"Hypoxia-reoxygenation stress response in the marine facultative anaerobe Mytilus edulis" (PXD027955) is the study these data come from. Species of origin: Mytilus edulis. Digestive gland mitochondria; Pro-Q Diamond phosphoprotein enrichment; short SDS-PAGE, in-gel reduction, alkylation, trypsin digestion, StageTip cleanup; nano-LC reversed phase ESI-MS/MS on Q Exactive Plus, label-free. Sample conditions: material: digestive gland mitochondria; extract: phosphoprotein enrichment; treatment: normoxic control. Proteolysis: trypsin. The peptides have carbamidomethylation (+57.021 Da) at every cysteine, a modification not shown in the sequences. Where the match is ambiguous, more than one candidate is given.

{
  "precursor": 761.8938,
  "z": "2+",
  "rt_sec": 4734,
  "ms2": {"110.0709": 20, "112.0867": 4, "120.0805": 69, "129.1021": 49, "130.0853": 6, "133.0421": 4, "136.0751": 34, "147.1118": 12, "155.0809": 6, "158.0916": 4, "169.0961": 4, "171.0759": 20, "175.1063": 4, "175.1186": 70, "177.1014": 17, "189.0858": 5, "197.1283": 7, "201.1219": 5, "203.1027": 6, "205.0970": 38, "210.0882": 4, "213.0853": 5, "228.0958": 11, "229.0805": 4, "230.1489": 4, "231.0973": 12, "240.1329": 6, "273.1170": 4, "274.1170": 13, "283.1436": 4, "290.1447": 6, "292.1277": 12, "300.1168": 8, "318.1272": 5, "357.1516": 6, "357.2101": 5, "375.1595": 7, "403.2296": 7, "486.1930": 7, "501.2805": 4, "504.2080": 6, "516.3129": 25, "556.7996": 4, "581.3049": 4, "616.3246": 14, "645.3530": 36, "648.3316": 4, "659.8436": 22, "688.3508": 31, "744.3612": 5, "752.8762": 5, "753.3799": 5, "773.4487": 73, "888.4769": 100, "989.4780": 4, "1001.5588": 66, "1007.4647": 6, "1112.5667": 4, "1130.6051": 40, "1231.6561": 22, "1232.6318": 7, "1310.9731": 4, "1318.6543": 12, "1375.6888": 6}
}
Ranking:
1. FGSTEIDKELIDR [high, 99%]
Chemical formula: C66H107N17O24
Calculated mass: 1521.7675 Da
Error: +3.6 ppm
Explained intensity: 77%
Observed mass: 1521.773 Da
Residues the ladder does not order: none
Marked peaks:
y1+	175.1186
y2+	290.1447
y3+	403.2296
y4+	516.3129
y5+	645.3530
y6+	773.4487
y7+	888.4769
y8+	1001.5588
y8++	501.2805
y9+	1130.6051
y10+	1231.6561
y10++	616.3246
y11++	659.8436
y12+	1375.6888
y12++	688.3508
b2+	205.0970
b3+	292.1277
b9+	1007.4647
y1-NH3+	158.0916
y2-NH3+	273.1170
y9-H2O++	556.7996
b3-H2O+	274.1170
b4-H2O+	375.1595
b5-H2O+	504.2080
a2+	177.1014
precursor-H2O++	752.8762
precursor-NH3++	753.3799
internal ST-H2O	171.0759
internal ST	189.0858
internal TE-CO	203.1027
internal TE-H2O	213.0853
internal TE	231.0973
internal STE-H2O	300.1168
internal STE	318.1272
internal IDK	357.2101
imm(R-NH3)	112.0867
imm(F)	120.0805